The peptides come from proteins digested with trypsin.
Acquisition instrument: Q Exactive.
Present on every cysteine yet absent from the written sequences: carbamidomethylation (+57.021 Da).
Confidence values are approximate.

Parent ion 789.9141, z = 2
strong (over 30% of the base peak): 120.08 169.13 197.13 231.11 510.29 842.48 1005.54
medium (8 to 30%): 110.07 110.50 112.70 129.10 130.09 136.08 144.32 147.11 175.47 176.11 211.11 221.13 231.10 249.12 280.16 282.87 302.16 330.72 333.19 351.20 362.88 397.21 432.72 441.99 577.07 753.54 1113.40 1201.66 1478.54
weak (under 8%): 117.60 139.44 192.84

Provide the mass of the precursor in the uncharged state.
Mass (neutral) 1577.814 Da, computed as (m/z − 1.00728) × 2.

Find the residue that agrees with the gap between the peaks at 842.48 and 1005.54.
Gap of 163.06 observed, consistent with residue mass 163.06 for tyrosine (Y).

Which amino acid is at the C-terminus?
K = lysine.

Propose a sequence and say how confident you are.
FTEPVYPGIEIWK - 99%

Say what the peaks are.
* 120.08 = imm. F
* 129.10 = y1-H2O
* 130.09 = y1-NH3
* 136.08 = imm. Y
* 147.11 = y1
* 169.13 = int. PV-CO
* 197.13 = int. PV
* 221.13 = a2
* 231.11 = b2-H2O
* 249.12 = b2
* 333.19 = y2
* 397.21 = int. PGIE
* 510.29 = int. PGIEI
* 842.48 = y7
* 1005.54 = y8
* 1201.66 = y10

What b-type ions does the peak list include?
b2.

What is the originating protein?
B30.2/SPRY domain-containing protein (LOC115570627, A0A671Y2X0), residues 673 to 685.

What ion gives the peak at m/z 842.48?
At m/z 842.48: y7, corresponding to the last 7 residues (PGIEIWK), charge 1+.